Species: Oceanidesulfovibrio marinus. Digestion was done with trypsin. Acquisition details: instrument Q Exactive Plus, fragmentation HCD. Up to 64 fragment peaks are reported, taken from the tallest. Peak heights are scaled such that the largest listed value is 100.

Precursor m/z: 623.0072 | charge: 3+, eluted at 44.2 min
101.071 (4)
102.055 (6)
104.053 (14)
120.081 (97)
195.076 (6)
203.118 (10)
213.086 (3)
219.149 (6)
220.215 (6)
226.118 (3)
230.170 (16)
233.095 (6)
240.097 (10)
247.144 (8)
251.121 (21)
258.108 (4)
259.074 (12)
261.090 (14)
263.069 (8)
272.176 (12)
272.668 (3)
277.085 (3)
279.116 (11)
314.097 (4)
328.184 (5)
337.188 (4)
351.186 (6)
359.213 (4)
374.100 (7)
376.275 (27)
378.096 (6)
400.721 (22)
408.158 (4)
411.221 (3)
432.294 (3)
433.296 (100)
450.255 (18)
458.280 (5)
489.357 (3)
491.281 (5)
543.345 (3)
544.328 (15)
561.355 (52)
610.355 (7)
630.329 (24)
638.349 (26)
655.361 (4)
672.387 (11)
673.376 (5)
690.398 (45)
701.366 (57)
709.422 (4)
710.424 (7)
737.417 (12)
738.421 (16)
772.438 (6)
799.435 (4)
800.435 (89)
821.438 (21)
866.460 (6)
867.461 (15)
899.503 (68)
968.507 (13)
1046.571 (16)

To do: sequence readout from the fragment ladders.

The 3+ precursor ion, m/z 623.0072, has neutral mass 1866.000 Da.

From the C-terminus, the y series, with water plus one proton (19.018) as its origin:
y1 376.275: +357.257 = K(+229.16)
y2 433.296: +57.021 = G
y3 561.355: +128.059 = Q
y4 690.398: +129.043 = E
y5 821.438: +131.040 = M
y6 968.507: +147.069 = F
Mass difference, last y ion to MH+: 898.50 = an unresolved gap

Start at 1.007 (a proton) and follow the b series from the N-terminus:
b1 359.213: +358.206 = E with the terminal +229.16
b2 458.280: +99.067 = V
b4 630.329: +172.049 = possibly D + G
b5 701.366: +71.037 = A
b6 800.435: +99.069 = V
b7 899.503: +99.068 = V
b8 1046.571: +147.068 = F

Reading, N- to C-terminus: [TMT6plex]-EV[172.049 Da]AVVFMEQGK[TMT6plex] (unresolved stretches are given as masses).

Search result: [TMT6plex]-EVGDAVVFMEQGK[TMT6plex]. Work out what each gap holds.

Gap 172.049 -> GD (172.048)
The peptide's calculated mass is 1865.996 Da.

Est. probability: 99%
Identified fragments: y1 = 376.28; y2 = 433.30; y3 = 561.36; y4 = 690.40; y5 = 821.44; y5++ = 411.22; y6 = 968.51; b1 = 359.21; b2 = 458.28; b4 = 630.33; b5 = 701.37; b6 = 800.44; b7 = 899.50; b8 = 1046.57; y3-H2O = 543.35; y3-NH3 = 544.33; y3-NH3++ = 272.67; y4-H2O = 672.39; y4-NH3 = 673.38; y4-NH3++ = 337.19; a6 = 772.44; int(VF-CO) = 219.15; int(ME-CO) = 233.10; int(EQ-H2O) = 240.10; int(VF) = 247.14; int(FM-CO) = 251.12; int(EQ) = 258.11; int(ME) = 261.09; int(FM) = 279.12; int(FME) = 408.16; imm Q = 101.07; imm E = 102.06; imm M = 104.05; imm F = 120.08; intact tag = 230.17